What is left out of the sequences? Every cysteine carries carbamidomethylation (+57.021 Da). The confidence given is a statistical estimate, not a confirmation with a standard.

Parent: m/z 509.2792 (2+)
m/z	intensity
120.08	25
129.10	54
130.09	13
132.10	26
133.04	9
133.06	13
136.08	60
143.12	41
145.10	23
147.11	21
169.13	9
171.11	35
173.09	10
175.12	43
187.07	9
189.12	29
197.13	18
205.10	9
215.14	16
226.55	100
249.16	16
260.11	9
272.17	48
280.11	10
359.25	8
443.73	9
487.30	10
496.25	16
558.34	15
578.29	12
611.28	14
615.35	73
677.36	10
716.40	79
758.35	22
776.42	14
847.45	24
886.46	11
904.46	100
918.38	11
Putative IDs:
* IGMTGAQLAR (99%)
Formula: C42H76N14O13S | Backbone bonds with an ion: 8 of 9 | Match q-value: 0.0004 | Organism: Fervidobacterium changbaicum | Measured neutral mass: 1016.544 Da | Order not fixed by the main ion series: L8-A9
Identified fragments: 175.12 (y(1)), 359.25 (y(3)), 487.30 (y(4)), 558.34 (y(5)), 615.35 (y(6)), 716.40 (y(7)), 847.45 (y(8)), 904.46 (y(9)), 171.11 (b(2)), 886.46 (y(9)-H2O), 443.73 (y(9)-H2O^2+), 143.12 (a(2))

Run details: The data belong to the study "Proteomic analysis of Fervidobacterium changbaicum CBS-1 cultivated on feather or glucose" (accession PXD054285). The biological material was derived from Fervidobacterium changbaicum. Proteolysis: trypsin. Instrument used: Orbitrap Exploris 480.